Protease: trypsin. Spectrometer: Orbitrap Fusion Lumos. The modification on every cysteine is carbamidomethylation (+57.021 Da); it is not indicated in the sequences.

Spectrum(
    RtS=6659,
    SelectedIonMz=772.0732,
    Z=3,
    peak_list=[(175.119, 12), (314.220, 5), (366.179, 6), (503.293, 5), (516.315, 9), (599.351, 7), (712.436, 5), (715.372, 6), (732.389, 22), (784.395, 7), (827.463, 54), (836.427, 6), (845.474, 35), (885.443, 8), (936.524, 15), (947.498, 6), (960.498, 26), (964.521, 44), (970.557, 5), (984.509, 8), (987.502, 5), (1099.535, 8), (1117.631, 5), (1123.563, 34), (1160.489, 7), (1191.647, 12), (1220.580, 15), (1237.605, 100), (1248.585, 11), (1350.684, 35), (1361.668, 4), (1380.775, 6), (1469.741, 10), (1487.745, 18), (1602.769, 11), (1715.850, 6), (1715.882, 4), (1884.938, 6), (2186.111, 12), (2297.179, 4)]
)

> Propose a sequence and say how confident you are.
KGGVASVLDHINYDISEVLQ[Deamidated]R [fairly high, 95%]

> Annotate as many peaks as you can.
y1 (175.119); internal LDH (366.179); y4 (516.315); b7 (599.351); b8 (712.436); y6 (732.389); b9 (827.463); y7 (845.474); a10 (936.524); b10-NH3 (947.498); y8 (960.498); b10 (964.521); y9 (1123.563); b12 (1191.647); y10-NH3 (1220.580); y10 (1237.605); y11 (1350.684); b14 (1469.741); y12 (1487.745); y13 (1602.769); y14 (1715.850); y16-NH3 (1884.938); y20 (2186.111)